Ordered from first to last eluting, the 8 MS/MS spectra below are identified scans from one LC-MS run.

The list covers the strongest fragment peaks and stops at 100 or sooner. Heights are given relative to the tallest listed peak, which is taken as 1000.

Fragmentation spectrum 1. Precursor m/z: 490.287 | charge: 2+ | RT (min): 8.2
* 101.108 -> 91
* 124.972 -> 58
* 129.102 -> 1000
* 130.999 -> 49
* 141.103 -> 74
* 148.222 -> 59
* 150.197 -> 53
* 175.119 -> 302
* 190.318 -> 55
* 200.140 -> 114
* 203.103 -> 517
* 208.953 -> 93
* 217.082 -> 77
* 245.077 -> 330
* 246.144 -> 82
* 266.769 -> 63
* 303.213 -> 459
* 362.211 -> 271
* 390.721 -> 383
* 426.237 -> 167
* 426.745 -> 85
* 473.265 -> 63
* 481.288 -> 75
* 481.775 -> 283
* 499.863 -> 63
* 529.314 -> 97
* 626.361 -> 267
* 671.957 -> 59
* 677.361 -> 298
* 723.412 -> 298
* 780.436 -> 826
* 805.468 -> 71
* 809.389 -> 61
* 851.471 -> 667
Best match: KAGPPPEKR
Confidence: very high
Bond coverage: 7 of 8
Protein's organism: Homo sapiens
Residues the ladder does not order: P6-E7
Interpreted peaks: 101.108 [a1], 175.119 [y1], 200.140 [b2], 303.213 [y2], 362.211 [y6(2+)], 390.721 [y7(2+)], 426.237 [y8(2+)], 481.288 [precursor-H2O(2+)], 481.775 [precursor-NH3(2+)], 529.314 [y4], 626.361 [y5], 677.361 [b7], 723.412 [y6], 780.436 [y7], 851.471 [y8]

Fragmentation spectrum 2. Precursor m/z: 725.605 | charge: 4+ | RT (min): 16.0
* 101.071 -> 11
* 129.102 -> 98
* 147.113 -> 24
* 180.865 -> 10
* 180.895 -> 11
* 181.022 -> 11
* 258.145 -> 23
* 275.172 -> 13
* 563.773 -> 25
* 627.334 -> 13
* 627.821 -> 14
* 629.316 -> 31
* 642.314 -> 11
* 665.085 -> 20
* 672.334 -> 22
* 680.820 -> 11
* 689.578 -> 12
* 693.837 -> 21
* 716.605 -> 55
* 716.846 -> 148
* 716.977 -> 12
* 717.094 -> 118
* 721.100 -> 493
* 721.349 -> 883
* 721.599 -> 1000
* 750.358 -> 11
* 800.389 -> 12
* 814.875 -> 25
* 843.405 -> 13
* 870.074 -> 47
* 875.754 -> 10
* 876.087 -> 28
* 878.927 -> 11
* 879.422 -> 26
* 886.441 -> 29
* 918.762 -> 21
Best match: QDKEKQEEKKESETSREDEYKQK
Confidence: high
Bond coverage: 10 of 22
Protein's organism: Homo sapiens
Residues the ladder does not order: Q1-K3, Q6-E7, E8-K9, S12-E13, T14-K21
Interpreted peaks: 101.071 [a1], 129.102 [y1-H2O], 147.113 [y1], 258.145 [y2-NH3], 275.172 [y2], 563.773 [b9-NH3(2+)], 627.334 [b10-H2O(2+)], 627.821 [b10-NH3(2+)], 629.316 [b5], 642.314 [y10(2+)], 721.100 [precursor-H2O(4+)], 721.349 [precursor-NH3(4+)], 721.599 [precursor-NH3(4+) 13C], 750.358 [y12(2+)], 800.389 [y19(3+)], 814.875 [y13(2+)], 843.405 [y20(3+)], 875.754 [b21(3+)], 876.087 [b21(3+) 13C], 878.927 [y14(2+)], 886.441 [b7]

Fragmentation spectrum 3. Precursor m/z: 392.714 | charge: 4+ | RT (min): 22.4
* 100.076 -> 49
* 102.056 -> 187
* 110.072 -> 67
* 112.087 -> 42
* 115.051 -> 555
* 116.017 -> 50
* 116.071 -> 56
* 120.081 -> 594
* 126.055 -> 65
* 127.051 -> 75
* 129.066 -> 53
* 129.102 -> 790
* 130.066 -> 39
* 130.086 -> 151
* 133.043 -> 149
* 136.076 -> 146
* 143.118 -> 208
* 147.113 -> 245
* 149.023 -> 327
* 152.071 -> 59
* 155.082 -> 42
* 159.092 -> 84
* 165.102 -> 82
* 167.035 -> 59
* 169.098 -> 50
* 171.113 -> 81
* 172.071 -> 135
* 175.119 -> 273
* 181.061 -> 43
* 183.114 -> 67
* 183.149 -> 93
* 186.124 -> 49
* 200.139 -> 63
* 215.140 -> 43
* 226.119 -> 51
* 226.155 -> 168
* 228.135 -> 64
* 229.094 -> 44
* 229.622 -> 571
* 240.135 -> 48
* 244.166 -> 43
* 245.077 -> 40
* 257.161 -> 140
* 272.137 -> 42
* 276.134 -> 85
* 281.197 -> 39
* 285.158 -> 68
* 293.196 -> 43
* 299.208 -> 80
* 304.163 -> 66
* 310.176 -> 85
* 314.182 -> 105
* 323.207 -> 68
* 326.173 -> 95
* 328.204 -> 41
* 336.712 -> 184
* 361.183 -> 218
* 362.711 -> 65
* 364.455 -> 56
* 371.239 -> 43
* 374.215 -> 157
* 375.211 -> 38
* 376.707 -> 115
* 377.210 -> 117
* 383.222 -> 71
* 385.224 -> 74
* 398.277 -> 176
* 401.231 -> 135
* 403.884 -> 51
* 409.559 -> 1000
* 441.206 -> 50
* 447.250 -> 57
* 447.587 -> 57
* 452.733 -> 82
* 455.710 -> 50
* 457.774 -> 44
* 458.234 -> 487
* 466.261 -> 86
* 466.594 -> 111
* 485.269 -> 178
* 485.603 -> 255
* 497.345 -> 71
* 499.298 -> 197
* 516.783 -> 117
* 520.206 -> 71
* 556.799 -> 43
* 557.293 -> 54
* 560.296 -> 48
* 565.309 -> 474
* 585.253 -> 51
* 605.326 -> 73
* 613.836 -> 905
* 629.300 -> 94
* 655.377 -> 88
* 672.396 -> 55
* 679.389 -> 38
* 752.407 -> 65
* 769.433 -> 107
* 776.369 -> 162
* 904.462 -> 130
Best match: GGGGLPPKKFGNPGER
Confidence: very high
Bond coverage: 13 of 15
Protein's organism: Homo sapiens
Residues the ladder does not order: G11-N12
Interpreted peaks: 102.056 [immonium E], 112.087 [immonium R-NH3], 115.051 [b2], 120.081 [immonium F], 143.118 [internal-GL-CO], 155.082 [internal-PG], 171.113 [internal-GL], 172.071 [b3], 175.119 [y1], 226.155 [internal-PK], 228.135 [internal-GGL], 229.094 [b4], 229.622 [y4(2+)], 285.158 [internal-GGGL], 304.163 [y2], 323.207 [internal-PPK], 361.183 [y3], 377.210 [y10(3+)], 409.559 [y11(3+)], 441.206 [y4-NH3], 447.250 [y12(3+)], 447.587 [y12(3+) 13C], 452.733 [y8(2+)], 458.234 [y4], 466.261 [y13(3+)], 466.594 [y13(3+) 13C], 485.269 [y14(3+)], 485.603 [y14(3+) 13C], 516.783 [y9(2+)], 556.799 [y10-NH3(2+)], 565.309 [y10(2+)], 605.326 [y11-NH3(2+)], 613.836 [y11(2+)], 629.300 [y6], 776.369 [y7], 904.462 [y8]

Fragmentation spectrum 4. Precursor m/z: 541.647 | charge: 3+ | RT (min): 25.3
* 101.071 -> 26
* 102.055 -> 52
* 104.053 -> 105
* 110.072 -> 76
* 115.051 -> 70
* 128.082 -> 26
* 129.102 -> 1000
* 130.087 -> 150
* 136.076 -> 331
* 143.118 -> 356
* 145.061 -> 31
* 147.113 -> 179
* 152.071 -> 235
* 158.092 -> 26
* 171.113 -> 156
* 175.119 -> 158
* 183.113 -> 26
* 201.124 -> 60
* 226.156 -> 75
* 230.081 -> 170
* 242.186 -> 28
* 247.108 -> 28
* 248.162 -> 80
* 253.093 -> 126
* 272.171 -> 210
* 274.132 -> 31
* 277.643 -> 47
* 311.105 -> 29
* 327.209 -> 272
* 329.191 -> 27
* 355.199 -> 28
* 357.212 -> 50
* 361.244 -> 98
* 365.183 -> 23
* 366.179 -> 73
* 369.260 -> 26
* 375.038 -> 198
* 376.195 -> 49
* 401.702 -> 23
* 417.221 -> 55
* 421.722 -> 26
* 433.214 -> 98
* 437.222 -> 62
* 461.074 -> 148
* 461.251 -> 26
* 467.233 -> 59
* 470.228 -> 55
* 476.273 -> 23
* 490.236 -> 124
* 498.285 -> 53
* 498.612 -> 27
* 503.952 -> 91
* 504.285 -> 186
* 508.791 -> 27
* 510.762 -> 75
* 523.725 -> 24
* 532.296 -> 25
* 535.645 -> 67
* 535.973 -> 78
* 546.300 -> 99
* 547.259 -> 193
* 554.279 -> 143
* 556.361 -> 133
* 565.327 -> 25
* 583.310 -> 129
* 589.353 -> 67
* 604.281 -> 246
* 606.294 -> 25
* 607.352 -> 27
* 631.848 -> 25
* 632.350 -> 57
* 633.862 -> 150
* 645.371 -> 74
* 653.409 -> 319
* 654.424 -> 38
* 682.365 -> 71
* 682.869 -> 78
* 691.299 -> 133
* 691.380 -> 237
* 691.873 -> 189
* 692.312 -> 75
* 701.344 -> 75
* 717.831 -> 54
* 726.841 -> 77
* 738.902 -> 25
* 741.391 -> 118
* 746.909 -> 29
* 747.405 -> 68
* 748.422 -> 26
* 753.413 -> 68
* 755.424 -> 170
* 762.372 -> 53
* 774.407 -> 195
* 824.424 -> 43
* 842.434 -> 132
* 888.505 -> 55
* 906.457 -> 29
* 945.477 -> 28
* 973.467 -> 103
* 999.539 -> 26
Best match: IKDHIQNGKLDLTK
Confidence: very high
Bond coverage: 11 of 13
Protein's organism: Homo sapiens
Residues the ladder does not order: N7-K9
Interpreted peaks: 101.071 [immonium Q], 110.072 [immonium H], 129.102 [y1-H2O], 130.087 [y1-NH3], 147.113 [y1], 242.186 [b2], 248.162 [y2], 357.212 [b3], 361.244 [y3], 461.251 [y12(3+)], 476.273 [y4], 503.952 [y13(3+)], 508.791 [y9(2+)], 535.645 [precursor-H2O(3+)], 535.973 [precursor-NH3(3+)], 565.327 [y10(2+)], 589.353 [y5], 607.352 [b5], 631.848 [b11(2+)], 633.862 [y11(2+)], 682.365 [y12-H2O(2+)], 682.869 [y12-NH3(2+)], 691.380 [y12(2+)], 738.902 [b13(2+)], 746.909 [y13-NH3(2+)], 755.424 [y13(2+)], 888.505 [y8], 999.539 [y9-NH3]

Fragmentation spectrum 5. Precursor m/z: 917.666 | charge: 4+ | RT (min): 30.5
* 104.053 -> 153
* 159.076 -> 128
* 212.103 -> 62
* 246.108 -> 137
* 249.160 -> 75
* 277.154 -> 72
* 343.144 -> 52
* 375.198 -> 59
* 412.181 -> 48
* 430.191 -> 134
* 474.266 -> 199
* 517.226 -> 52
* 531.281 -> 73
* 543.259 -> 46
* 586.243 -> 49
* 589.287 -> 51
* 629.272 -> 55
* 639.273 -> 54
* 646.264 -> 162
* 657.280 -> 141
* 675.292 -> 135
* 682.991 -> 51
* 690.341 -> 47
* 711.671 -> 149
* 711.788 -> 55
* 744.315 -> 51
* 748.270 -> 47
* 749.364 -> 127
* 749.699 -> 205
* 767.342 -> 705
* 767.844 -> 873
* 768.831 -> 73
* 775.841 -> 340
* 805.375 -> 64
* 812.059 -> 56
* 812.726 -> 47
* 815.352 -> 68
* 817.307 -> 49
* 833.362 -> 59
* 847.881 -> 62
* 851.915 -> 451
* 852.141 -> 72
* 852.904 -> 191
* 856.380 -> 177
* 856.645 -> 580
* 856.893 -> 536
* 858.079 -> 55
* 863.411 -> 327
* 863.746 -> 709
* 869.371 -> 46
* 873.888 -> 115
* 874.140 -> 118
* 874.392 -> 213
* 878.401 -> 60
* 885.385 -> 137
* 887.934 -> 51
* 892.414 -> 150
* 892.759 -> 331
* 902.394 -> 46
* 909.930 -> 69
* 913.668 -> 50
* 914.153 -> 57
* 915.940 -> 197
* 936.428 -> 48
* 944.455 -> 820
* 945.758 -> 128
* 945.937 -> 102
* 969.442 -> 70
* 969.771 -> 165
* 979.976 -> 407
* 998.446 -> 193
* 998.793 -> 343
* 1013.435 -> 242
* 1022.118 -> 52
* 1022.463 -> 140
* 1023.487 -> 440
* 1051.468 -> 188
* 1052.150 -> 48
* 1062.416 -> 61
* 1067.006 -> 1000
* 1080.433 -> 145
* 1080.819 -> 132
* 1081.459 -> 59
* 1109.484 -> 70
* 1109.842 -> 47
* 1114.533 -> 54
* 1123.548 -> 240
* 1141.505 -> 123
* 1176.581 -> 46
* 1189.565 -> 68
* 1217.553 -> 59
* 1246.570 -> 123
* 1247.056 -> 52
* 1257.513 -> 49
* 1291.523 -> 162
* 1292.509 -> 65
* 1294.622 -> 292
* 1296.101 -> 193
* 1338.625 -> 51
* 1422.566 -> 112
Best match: TGSPSSSASAC[+57.0215]SPGGMLSSAGGAPEGKDDKKDTDVGGGGK
Confidence: very high
Bond coverage: 26 of 39
Protein's organism: Homo sapiens
Residues the ladder does not order: T1-G2, P4-S5, P13-G14, G22-A23, P24-D28, G36-K40
Interpreted peaks: 104.053 [immonium M], 159.076 [b2], 212.103 [internal-PGG], 246.108 [b3], 343.144 [internal-PGGM], 375.198 [y5], 412.181 [b5-H2O], 430.191 [b5], 474.266 [y6], 517.226 [b6], 531.281 [y11(2+)], 543.259 [internal-PGGMLS], 586.243 [b7-H2O], 589.287 [y7], 657.280 [b8-H2O], 675.292 [b8], 690.341 [y8], 711.671 [y23(3+)], 744.315 [b9-H2O], 749.364 [y24(3+)], 749.699 [y24(3+) 13C], 805.375 [y9], 812.059 [y26(3+)], 815.352 [b10-H2O], 833.362 [b10], 851.915 [y17(2+)], 863.411 [y28(3+)], 863.746 [y28(3+) 13C], 892.414 [y29(3+)], 915.940 [y19(2+)], 944.455 [y20(2+)], 945.758 [y30(3+)], 969.442 [y31(3+)], 969.771 [y31(3+) 13C], 979.976 [y21(2+)], 998.446 [y32(3+)], 1022.118 [y33(3+)], 1023.487 [y22(2+)], 1062.416 [b12-H2O], 1067.006 [y23(2+)], 1080.433 [b12], 1114.533 [y24-H2O(2+)], 1123.548 [y24(2+)], 1141.505 [y37(3+)], 1176.581 [y12], 1291.523 [b15], 1294.622 [y28(2+)], 1422.566 [b16]

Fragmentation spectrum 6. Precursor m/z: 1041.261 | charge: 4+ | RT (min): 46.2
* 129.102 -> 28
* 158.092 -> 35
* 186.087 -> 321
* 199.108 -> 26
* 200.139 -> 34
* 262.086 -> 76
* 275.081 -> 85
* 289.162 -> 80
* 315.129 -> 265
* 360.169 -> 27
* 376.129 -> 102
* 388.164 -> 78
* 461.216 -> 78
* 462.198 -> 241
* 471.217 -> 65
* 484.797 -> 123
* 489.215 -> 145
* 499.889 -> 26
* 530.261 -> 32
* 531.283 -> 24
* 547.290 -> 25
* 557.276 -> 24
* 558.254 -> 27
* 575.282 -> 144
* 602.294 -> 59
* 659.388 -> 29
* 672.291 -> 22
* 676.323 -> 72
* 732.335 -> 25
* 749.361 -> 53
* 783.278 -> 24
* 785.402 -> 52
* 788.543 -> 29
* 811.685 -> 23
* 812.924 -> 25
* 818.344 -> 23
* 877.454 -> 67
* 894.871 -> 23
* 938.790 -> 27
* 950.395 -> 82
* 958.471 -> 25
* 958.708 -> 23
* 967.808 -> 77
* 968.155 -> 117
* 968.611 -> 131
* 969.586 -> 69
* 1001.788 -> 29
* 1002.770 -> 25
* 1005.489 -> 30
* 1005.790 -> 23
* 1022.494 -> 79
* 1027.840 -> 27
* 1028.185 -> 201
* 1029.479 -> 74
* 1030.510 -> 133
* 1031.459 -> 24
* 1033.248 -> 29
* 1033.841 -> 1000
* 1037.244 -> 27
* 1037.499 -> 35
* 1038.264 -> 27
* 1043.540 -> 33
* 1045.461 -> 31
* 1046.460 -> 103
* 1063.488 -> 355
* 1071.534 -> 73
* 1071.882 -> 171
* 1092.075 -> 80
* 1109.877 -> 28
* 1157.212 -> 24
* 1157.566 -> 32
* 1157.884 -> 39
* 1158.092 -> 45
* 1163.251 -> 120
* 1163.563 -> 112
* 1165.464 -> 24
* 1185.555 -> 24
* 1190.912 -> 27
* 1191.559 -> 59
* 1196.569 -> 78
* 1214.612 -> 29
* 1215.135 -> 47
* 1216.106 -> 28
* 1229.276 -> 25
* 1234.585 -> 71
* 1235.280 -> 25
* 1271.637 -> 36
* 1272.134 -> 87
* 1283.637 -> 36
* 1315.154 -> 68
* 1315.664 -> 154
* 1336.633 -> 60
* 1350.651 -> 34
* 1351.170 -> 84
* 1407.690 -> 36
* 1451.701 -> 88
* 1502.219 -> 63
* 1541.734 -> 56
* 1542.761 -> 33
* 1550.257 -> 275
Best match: NAEFLTC[+57.0215]NIPTSNASNNMVTTEKVENGQEPVIKLENR
Confidence: very high
Bond coverage: 19 of 36
Protein's organism: Homo sapiens
Residues the ladder does not order: N1-A2, C7-N8, P10-T11, N17-M18, V19-K23, V24-E29, P30-I32, L34-E35, N36-R37
Interpreted peaks: 158.092 [a2], 186.087 [b2], 199.108 [internal-PT], 275.081 [internal-C[+57.0215]N], 289.162 [y2], 315.129 [b3], 388.164 [internal-C[+57.0215]NI], 462.198 [b4], 471.217 [internal-PTSNA], 484.797 [y8(2+)], 531.283 [y4], 557.276 [b5-H2O], 558.254 [b5-NH3], 575.282 [b5], 659.388 [y5], 676.323 [b6], 812.924 [y14(2+)], 818.344 [b7-H2O], 938.790 [y25(3+)], 950.395 [b8], 967.808 [y26(3+)], 1033.841 [y28(3+)], 1045.461 [b9-H2O], 1046.460 [b9-NH3], 1063.488 [b9], 1071.534 [y29(3+)], 1092.075 [y19(2+)], 1196.569 [y32(3+)], 1214.612 [y21(2+)], 1271.637 [y22(2+)], 1272.134 [y22(2+) 13C], 1315.154 [y23(2+)], 1315.664 [y23(2+) 13C], 1350.651 [y24(2+)], 1407.690 [y25(2+)], 1541.734 [y28-NH3(2+)], 1550.257 [y28(2+)]

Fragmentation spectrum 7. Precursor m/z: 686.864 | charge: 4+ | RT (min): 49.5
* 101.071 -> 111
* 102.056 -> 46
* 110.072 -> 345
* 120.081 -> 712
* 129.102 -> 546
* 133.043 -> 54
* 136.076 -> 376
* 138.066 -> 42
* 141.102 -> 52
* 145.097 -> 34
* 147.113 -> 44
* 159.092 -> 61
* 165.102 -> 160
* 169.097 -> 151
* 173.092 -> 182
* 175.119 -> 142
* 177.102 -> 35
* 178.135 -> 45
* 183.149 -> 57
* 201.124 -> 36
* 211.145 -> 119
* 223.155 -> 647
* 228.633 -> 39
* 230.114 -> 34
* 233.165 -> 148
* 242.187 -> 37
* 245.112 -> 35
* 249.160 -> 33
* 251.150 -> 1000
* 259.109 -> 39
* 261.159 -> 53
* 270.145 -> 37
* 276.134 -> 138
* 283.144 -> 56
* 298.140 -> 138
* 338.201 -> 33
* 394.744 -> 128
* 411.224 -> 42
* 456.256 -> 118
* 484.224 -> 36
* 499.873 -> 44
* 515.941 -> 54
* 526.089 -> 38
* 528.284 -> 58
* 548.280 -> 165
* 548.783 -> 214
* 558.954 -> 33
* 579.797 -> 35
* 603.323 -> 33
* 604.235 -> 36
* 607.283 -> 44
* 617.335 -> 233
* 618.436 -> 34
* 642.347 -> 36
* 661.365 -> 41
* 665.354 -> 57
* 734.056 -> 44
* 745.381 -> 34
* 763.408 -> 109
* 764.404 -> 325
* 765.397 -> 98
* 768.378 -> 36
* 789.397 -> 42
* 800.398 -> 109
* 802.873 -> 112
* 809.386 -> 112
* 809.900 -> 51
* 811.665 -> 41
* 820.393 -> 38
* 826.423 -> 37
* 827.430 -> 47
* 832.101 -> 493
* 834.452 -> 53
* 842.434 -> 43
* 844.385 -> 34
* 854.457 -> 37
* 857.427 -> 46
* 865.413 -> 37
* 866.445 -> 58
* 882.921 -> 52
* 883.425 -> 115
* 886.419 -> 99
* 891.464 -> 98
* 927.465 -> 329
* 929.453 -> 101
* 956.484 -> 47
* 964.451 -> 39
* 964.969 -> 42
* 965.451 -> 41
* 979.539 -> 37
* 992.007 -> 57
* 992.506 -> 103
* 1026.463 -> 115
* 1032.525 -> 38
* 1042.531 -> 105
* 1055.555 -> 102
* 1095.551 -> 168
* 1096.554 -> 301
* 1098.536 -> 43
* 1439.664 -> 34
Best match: HLPAELTAEEKEDLLKYFGAQSVR
Confidence: high
Bond coverage: 11 of 23
Protein's organism: Homo sapiens
Residues the ladder does not order: H1-L2, P3-E5, E9-K11, E12-L15, G19-V23
Interpreted peaks: 101.071 [immonium Q], 102.056 [immonium E], 110.072 [immonium H], 120.081 [immonium F], 136.076 [immonium Y], 141.102 [internal-PA-CO], 145.097 [internal-TA-CO], 169.097 [internal-PA], 173.092 [internal-TA], 175.119 [y1], 183.149 [internal-LP-CO], 211.145 [internal-LP], 223.155 [a2], 242.187 [internal-LK], 251.150 [b2], 276.134 [internal-FGA], 298.140 [internal-PAE], 411.224 [internal-LPAE], 528.284 [y9(2+)], 548.280 [b5], 617.335 [y6], 661.365 [b6], 763.408 [y13(2+)], 764.404 [y7], 832.101 [y22(3+)], 857.427 [b23(3+)], 927.465 [y8], 956.484 [y16(2+)], 992.007 [y17(2+)], 992.506 [y17(2+) 13C], 1042.531 [y18(2+)], 1055.555 [y9]

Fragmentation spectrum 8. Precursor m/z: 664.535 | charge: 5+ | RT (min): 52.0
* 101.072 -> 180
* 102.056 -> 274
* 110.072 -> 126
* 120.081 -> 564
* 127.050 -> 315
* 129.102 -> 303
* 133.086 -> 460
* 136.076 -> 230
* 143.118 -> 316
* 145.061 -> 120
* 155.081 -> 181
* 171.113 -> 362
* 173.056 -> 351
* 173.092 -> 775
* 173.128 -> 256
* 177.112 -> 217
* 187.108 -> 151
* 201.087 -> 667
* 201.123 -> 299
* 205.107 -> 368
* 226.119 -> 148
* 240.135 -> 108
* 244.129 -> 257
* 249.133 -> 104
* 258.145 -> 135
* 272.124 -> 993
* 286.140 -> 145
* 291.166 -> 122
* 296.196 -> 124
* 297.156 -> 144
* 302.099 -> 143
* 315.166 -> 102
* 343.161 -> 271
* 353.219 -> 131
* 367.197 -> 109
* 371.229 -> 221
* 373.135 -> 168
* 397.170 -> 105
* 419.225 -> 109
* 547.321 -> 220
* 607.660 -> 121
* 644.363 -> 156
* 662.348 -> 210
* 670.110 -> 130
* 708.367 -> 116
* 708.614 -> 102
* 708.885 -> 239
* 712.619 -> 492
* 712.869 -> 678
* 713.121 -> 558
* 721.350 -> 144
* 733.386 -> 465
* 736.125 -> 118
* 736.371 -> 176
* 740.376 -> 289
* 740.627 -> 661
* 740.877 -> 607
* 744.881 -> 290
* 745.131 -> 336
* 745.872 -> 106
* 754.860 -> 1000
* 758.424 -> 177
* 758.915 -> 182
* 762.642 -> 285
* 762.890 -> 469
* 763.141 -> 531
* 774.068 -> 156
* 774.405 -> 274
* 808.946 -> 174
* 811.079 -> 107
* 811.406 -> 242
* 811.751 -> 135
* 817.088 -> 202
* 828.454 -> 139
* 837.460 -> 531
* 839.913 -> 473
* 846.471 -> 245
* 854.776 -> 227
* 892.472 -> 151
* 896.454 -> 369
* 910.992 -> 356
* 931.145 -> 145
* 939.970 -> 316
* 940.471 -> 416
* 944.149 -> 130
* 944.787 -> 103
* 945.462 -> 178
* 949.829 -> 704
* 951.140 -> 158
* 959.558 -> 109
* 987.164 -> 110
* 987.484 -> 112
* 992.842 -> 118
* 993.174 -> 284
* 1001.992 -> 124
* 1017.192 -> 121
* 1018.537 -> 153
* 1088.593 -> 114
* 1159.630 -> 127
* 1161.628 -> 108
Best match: GDVAEGDLIEHFSQFGTVEKAEIIADKQSGK
Confidence: very high
Bond coverage: 24 of 30
Protein's organism: Homo sapiens
Residues the ladder does not order: G1-D2, G6-D7, H11-F12, S13-Q14, S29-K31
Interpreted peaks: 101.072 [immonium Q], 102.056 [immonium E], 110.072 [immonium H], 120.081 [immonium F], 129.102 [y1-H2O], 145.061 [a2], 173.056 [b2], 187.108 [y2-NH3], 240.135 [internal-GTV-H2O], 244.129 [a3], 258.145 [internal-GTV], 272.124 [b3], 286.140 [internal-DVA], 291.166 [y3], 302.099 [internal-EGD], 315.166 [a4], 343.161 [b4], 367.197 [y7(2+)], 373.135 [internal-AEGD], 419.225 [y4], 547.321 [y5], 607.660 [y17(3+)], 644.363 [y12(2+)], 662.348 [y6], 708.885 [y13(2+)], 733.386 [y7], 758.424 [y14(2+)], 774.068 [y21(3+)], 774.405 [y21(3+) 13C], 808.946 [y15(2+)], 817.088 [y22(3+)], 828.454 [y8-H2O], 837.460 [y16(2+)], 846.471 [y8], 854.776 [y23(3+)], 892.472 [y24(3+)], 910.992 [y17(2+)], 949.829 [y26(3+)], 959.558 [y9], 992.842 [y27(3+)], 993.174 [y27(3+) 13C], 1018.537 [y19(2+)], 1088.593 [y10], 1159.630 [y11]

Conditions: The sample was sourced from Homo sapiens. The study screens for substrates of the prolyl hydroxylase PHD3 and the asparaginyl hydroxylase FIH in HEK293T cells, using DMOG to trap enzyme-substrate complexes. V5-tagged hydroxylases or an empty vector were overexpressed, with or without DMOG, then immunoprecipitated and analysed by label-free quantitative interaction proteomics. Sample details: strain: HEK293T; medium: DMEM with 10% fetal calf serum and 2 mM glutamine; method: Q Exactive, HCD, label-free. The enzyme used for digestion was trypsin. Fragmentation = HCD.